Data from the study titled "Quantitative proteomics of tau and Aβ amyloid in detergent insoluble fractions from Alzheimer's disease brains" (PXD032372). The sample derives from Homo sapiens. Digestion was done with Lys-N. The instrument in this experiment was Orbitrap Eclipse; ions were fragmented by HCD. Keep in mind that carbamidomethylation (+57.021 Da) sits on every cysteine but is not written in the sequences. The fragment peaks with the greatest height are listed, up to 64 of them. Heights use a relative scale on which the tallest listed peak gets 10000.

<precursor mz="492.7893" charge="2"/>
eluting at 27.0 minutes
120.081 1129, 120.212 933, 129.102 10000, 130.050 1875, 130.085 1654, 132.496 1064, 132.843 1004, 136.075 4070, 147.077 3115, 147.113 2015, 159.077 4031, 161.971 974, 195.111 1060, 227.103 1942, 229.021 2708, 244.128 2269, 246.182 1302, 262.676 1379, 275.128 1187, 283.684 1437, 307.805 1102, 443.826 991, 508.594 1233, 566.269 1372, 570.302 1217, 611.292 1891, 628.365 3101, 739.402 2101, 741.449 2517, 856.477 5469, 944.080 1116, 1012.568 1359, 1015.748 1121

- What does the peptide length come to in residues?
  The peptide is 9 residues long.

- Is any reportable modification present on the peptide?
  No.

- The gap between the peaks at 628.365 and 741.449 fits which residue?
  The spacing of 113.084 matches leucine or isoleucine (L/I), whose residue mass is 113.084.

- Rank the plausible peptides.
  KDIGPEVVK
Confidence in the match: 99%

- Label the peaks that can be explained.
  129.102 y1-H2O
856.477 y8
628.365 y6
741.449 y7
244.128 b2
739.402 b7
147.113 y1
227.103 b2-NH3
130.085 y1-NH3
246.182 y2

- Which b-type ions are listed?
  b2 and b7.